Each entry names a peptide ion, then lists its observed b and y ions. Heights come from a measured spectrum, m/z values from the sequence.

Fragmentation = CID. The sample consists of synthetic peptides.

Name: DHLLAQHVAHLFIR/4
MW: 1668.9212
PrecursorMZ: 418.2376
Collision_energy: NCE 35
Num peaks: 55
127.050 1 b2^2+
144.605 1 y2^2+
175.119 6 y1
218.139 1 y3^2+
229.143 2 y5^3+
240.134 1 b4^2+
252.822 36 y6^3+
253.093 36 b2
272.477 1 b7^3+
274.681 34 y4^2+
275.653 3 b5^2+
285.845 2 y7^3+
288.203 35 y2
305.500 1 b8^3+
329.179 1 b9^3+
331.531 22 y8^3+
339.682 3 b6^2+
343.211 15 y5^2+
366.177 16 b3
374.217 2 y9^3+
374.865 22 b10^3+
378.729 28 y6^2+
397.896 20 y10^3+
408.212 12 b7^2+
412.560 1 b11^3+
428.264 15 y7^2+
435.271 100 y3
435.591 100 y11^3+
457.746 6 b8^2+
461.582 7 b12^3+
473.286 89 y12^3+
479.261 9 b4
493.264 9 b9^2+
496.793 47 y8^2+
499.277 1 b13^3+
518.972 2 y13^3+
548.355 47 y4
550.298 15 b5
560.822 4 y9^2+
561.794 62 b10^2+
596.341 38 y10^2+
618.336 5 b11^2+
652.883 4 y11^2+
678.357 8 b6
685.414 3 y5
691.870 1 b12^2+
709.425 1 y12^2+
748.412 1 b13^2+
756.452 9 y6
777.954 1 y13^2+
815.416 1 b7
855.520 1 y7
914.484 1 b8
985.521 4 b9
992.579 1 y8

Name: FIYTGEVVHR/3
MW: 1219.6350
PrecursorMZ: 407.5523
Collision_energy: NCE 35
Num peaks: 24
156.593 1 y2^2+
175.119 1 y1
206.127 1 y3^2+
255.661 1 y4^2+
261.160 11 b2
312.178 1 y2
320.182 1 y5^2+
348.693 3 y6^2+
399.217 4 y7^2+
411.246 1 y3
424.223 1 b3
480.749 100 y8^2+
510.315 1 y4
523.769 1 b9^2+
525.271 1 b4
537.291 4 y9^2+
582.292 1 b5
639.357 1 y5
696.379 1 y6
711.335 1 b6
797.426 1 y7
810.403 1 b7
909.472 1 b8
960.490 1 y8

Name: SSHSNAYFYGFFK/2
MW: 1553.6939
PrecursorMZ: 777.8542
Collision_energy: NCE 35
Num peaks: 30
294.181 12 y2
312.130 8 b3
374.156 1 b7^2+
399.162 8 b4
441.250 4 y3
486.237 1 y7^2+
498.271 19 y4
513.205 6 b5
529.222 1 b9^2+
578.777 1 y9^2+
584.242 17 b6
622.293 1 y10^2+
631.267 2 b11^2+
661.334 20 y5
690.822 100 y11^2+
704.801 1 b12^2+
734.338 10 y12^2+
747.306 14 b7
808.403 27 y6
894.374 11 b8
971.466 42 y7
1042.503 24 y8
1057.437 12 b9
1114.459 5 b10
1156.546 34 y9
1243.578 56 y10
1261.527 12 b11
1380.637 1 y11
1408.596 6 b12
1467.669 1 y12

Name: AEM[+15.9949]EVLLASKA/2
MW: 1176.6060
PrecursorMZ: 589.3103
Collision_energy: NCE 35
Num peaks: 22
201.087 6 b2
218.150 14 y2
305.182 27 y3
348.122 6 b3
376.219 52 y4
415.753 1 y8^2+
477.165 10 b4
489.270 76 y9^2+
489.303 76 y5
544.786 100 b10^2+
553.792 9 y10^2+
576.233 47 b5
602.387 36 y6
689.317 62 b6
701.456 11 y7
802.401 67 b7
830.498 17 y8
873.439 64 b8
960.471 54 b9
977.534 20 y9
1088.566 1 b10
1106.576 1 y10

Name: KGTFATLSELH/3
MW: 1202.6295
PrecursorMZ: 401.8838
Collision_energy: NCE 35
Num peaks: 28
135.084 1 y2^2+
144.089 1 b3^2+
156.077 23 y1
186.124 1 b2
243.121 12 y4^2+
253.142 3 b5^2+
269.161 14 y2
287.171 2 b3
299.663 18 y5^2+
303.666 14 b6^2+
350.187 12 y6^2+
360.208 19 b7^2+
398.203 1 y3
434.240 9 b4
459.240 10 y8^2+
468.245 9 b9^2+
485.235 100 y4
505.277 16 b5
509.764 4 y9^2+
524.787 4 b10^2+
538.275 2 y10^2+
598.320 15 y5
606.325 25 b6
699.367 2 y6
719.409 10 b7
806.441 1 b8
917.473 1 y8
935.483 1 b9

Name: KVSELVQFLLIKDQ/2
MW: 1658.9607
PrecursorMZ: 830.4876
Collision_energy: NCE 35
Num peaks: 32
262.103 1 y2
315.203 1 b3
390.198 27 y3
392.732 1 b7^2+
444.245 2 b4
466.266 1 b8^2+
503.282 14 y4
552.327 1 y9^2+
557.329 7 b5
579.350 3 b10^2+
616.366 11 y5
635.892 4 b11^2+
656.398 16 b6
673.390 1 y11^2+
716.906 2 y12^2+
729.451 10 y6
757.453 100 b13^2+
766.440 7 y13^2+
784.456 11 b7
876.519 10 y7
931.525 11 b8
1004.578 11 y8
1044.609 29 b9
1103.646 10 y9
1157.693 42 b10
1216.730 5 y10
1270.777 68 b11
1345.773 2 y11
1398.872 2 b12
1432.805 11 y12
1513.899 4 b13
1531.873 5 y13

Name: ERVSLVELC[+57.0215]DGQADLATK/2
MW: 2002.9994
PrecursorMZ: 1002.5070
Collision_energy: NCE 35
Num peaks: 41
286.151 1 b2
319.198 6 y3
385.219 3 b3
432.282 29 y4
472.251 5 b4
539.745 5 y10^2+
547.309 7 y5
585.336 9 b5
596.287 1 y11^2+
601.298 1 b10^2+
618.346 7 y6
684.404 26 b6
693.838 2 b12^2+
710.343 2 y13^2+
729.356 4 b13^2+
746.404 1 y7
786.870 9 b14^2+
803.426 100 y8
810.401 1 y15^2+
813.446 31 b7
843.412 3 b15^2+
918.453 9 y9
926.531 18 b8
929.454 12 b17^2+
1078.483 10 y10
1086.561 10 b9
1191.567 16 y11
1201.588 80 b10
1258.610 3 b11
1320.610 10 y12
1386.668 12 b12
1419.678 4 y13
1457.705 8 b13
1532.762 2 y14
1572.732 41 b14
1619.795 2 y15
1685.816 11 b15
1718.863 3 y16
1756.853 13 b16
1857.901 4 b17
1874.964 1 y17

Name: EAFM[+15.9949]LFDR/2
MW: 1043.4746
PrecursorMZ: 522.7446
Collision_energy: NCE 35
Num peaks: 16
175.119 24 y1
201.087 7 b2
290.146 52 y2
348.155 9 b3
349.171 10 y5^2+
422.705 78 y6^2+
437.214 100 y3
458.223 26 y7^2+
495.191 48 b4
550.298 80 y4
608.275 14 b5
697.334 43 y5
755.343 10 b6
844.402 15 y6
870.370 9 b7
915.439 1 y7

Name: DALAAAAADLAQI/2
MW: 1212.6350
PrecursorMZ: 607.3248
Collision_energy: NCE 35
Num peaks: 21
187.071 4 b2
260.160 17 y2
300.155 14 b3
331.198 5 y3
371.193 12 b4
442.230 100 b5
444.282 9 y4
513.267 49 b6
559.309 55 y5
584.304 61 b7
630.346 34 y6
655.341 43 b8
701.383 39 y7
770.368 11 b9
772.420 31 y8
843.457 27 y9
883.452 56 b10
914.494 10 y10
954.489 29 b11
1027.578 2 y11
1082.548 45 b12

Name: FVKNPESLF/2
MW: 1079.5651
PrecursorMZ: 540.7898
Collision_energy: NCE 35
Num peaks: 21
166.086 9 y1
245.145 1 b4^2+
247.144 24 b2
279.170 13 y2
358.192 3 b6^2+
366.202 4 y3
375.239 6 b3
401.708 9 b7^2+
417.721 1 y7^2+
458.250 49 b8^2+
467.256 2 y8^2+
489.282 14 b4
495.245 4 y4
586.335 1 b5
592.298 12 y5
706.341 15 y6
715.377 18 b6
802.409 24 b7
834.436 100 y7
915.493 31 b8
933.504 3 y8

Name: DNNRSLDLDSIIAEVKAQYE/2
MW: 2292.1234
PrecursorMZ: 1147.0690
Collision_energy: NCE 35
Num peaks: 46
344.120 1 b3
439.182 2 y3
500.221 5 b4
510.219 3 y4
565.757 2 b10^2+
582.319 1 y10^2+
587.253 3 b5
622.299 4 b11^2+
638.314 34 y5
678.841 5 b12^2+
683.348 3 y12^2+
700.337 22 b6
714.360 4 b13^2+
737.383 28 y6
778.881 4 b14^2+
797.404 5 y14^2+
815.364 87 b7
828.415 2 b15^2+
866.425 13 y7
892.463 2 b16^2+
897.462 1 y16^2+
927.981 68 b17^2+
928.448 68 b8
937.463 30 y8
975.513 5 y17^2+
992.011 45 b18^2+
1032.534 7 y18^2+
1043.475 100 b9
1050.547 30 y9
1073.542 22 b19^2+
1089.556 89 y19^2+
1130.507 13 b10
1163.631 2 y10
1243.591 50 b11
1250.663 47 y11
1356.675 70 b12
1365.690 8 y12
1427.713 40 b13
1478.774 47 y13
1556.755 60 b14
1593.801 4 y14
1655.823 60 b15
1706.885 1 y15
1783.918 15 b16
1793.917 2 y16
1854.956 4 b17

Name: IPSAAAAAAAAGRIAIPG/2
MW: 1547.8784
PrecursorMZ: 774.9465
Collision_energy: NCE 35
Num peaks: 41
286.176 3 y3
298.176 1 b3
357.213 1 y4
369.213 1 b4
413.251 1 y9^2+
440.250 1 b5
448.769 1 y10^2+
470.297 1 y5
484.288 1 y11^2+
511.287 1 b6
540.301 5 b13^2+
555.325 1 y13^2+
582.325 2 b7
596.844 5 b14^2+
626.362 1 y15^2+
626.398 1 y6
632.362 82 b15^2+
653.362 5 b8
669.878 1 y16^2+
683.420 5 y7
688.904 100 b16^2+
718.404 2 y17^2+
724.399 3 b9
737.430 7 b17^2+
754.457 4 y8
795.436 2 b10
825.494 2 y9
866.473 4 b11
896.531 3 y10
923.495 1 b12
967.568 3 y11
1038.605 2 y12
1079.596 3 b13
1109.643 1 y13
1180.680 1 y14
1192.680 3 b14
1251.717 1 y15
1263.717 16 b15
1338.749 1 y16
1376.801 50 b16
1435.802 1 y17

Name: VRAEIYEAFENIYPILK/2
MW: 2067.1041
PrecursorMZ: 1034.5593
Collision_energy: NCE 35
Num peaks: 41
327.214 1 b3
373.281 1 y3
456.257 6 b4
466.745 1 b8^2+
470.334 46 y4
495.287 1 y8^2+
540.280 1 b9^2+
569.341 4 b5
604.801 2 b10^2+
633.397 17 y5
661.822 7 b11^2+
668.861 1 y11^2+
718.364 16 b12^2+
732.404 7 b6
746.481 3 y6
750.393 2 y12^2+
799.896 3 b13^2+
848.422 5 b14^2+
860.524 13 y7
861.446 26 b7
871.456 1 y14^2+
904.965 4 b15^2+
932.484 15 b8
961.507 4 b16^2+
985.025 1 y16^2+
989.567 6 y8
1079.552 11 b9
1136.635 6 y9
1207.672 12 y10
1208.595 29 b10
1322.638 16 b11
1336.715 5 y11
1435.722 40 b12
1499.778 5 y12
1598.785 100 b13
1612.862 4 y13
1695.838 1 b14
1741.905 1 y14
1808.922 15 b15
1812.942 3 y15
1922.006 6 b16

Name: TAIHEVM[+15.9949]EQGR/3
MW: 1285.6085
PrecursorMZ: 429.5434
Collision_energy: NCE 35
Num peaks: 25
173.092 11 b2
175.119 1 y1
180.603 1 y3^2+
212.121 1 b4^2+
232.140 6 y2
245.124 1 y4^2+
318.642 9 y5^2+
326.177 4 b6^2+
360.199 9 y3
368.176 6 y6^2+
399.694 8 b7^2+
464.216 4 b8^2+
489.242 23 y4
501.227 7 y8^2+
528.245 4 b9^2+
552.278 2 b5
556.756 1 b10^2+
557.769 100 y9^2+
593.288 8 y10^2+
636.277 6 y5
651.346 6 b6
735.345 1 y6
798.381 2 b7
864.388 2 y7
927.424 1 b8